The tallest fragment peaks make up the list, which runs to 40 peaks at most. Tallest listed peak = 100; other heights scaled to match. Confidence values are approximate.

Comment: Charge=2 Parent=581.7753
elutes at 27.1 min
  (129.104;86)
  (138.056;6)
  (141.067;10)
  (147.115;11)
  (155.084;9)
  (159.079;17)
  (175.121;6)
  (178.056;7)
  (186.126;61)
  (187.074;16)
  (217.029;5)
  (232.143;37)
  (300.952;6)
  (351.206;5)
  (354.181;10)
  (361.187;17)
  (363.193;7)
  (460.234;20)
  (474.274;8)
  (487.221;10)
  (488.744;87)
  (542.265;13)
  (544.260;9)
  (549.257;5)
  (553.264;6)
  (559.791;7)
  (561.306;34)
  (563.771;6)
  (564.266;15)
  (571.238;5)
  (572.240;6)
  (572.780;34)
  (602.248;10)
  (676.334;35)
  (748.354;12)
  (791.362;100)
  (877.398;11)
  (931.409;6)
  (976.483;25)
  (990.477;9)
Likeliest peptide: GEGKDDSIEGR
Reliability: 0.99
Other contenders: none in contention
Formula: C45H75N15O21; Matched intensity: 65%; Bond coverage: 10 of 10; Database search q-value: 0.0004; Precursor neutral mass: 1161.536 Da
Annotated peaks: y1 (175.121), y2 (232.143), y3 (361.187), y4 (474.274), y5 (561.306), y6 (676.334), y7 (791.362), y8++ (460.234), y9 (976.483), y9++ (488.744), y10++ (553.264), b2 (187.074), b5 (487.221), b6 (602.248), b9 (931.409), y10-H2O++ (544.260), b4-H2O (354.181), a2 (159.079), int(GK) (186.126)

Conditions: Sample details: material: bacterial cells; medium: meat simulation medium; time: exponential growth phase. Digestion protease: trypsin. Mass spectrometer: Q Exactive HF-X. Fragmentation method: HCD.